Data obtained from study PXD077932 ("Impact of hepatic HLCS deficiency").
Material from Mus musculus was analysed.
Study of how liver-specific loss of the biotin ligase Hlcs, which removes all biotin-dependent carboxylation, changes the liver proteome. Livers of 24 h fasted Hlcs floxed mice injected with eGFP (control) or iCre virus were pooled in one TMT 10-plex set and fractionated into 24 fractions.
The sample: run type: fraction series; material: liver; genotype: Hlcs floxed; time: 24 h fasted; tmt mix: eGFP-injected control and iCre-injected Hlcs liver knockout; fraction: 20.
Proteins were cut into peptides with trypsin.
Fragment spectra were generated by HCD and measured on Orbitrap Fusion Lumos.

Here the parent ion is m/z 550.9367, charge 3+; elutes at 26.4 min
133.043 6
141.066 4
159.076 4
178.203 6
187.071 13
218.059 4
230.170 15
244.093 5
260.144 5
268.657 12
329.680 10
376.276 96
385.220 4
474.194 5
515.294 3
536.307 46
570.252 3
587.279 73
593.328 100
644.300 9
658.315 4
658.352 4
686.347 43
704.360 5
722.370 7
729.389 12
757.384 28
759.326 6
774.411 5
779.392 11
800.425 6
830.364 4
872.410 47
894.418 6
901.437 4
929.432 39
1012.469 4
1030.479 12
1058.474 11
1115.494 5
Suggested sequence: LDRSDVADGEGC[Carbamidomethyl]K[TMT6plex] (99%)
Mods: carbamidomethylation on C12 and a TMT 6/10/11-plex tag on K13; Precursor error: +0.0 ppm; Explained intensity: 91%; Bond coverage: 9 of 12; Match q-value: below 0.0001; Protein match: Lon protease homolog 2, peroxisomal (Lonp2, Q9DBN5); Taxon: Mus musculus
Fragment assignments: 133.04 = Imm-C(cam), 159.08 = int(AD-CO), 187.07 = int(AD), 218.06 = int(GC[Carbamidomethyl]), 230.17 = cleaved tag, 244.09 = int(ADG), 260.14 = y2-NH3(2+), 268.66 = y2(2+), 376.28 = y1, 385.22 = b3, 474.19 = int(DRSD), 536.31 = y2, 570.25 = b5-NH3, 587.28 = b5, 593.33 = y3, 658.35 = a6, 686.35 = b6, 704.36 = y4-H2O, 722.37 = y4, 729.39 = a7, 757.38 = b7, 779.39 = y5, 872.41 = b8, 894.42 = y6, 901.44 = a9, 929.43 = b9, 1030.48 = a10, 1058.47 = b10, 1115.49 = b11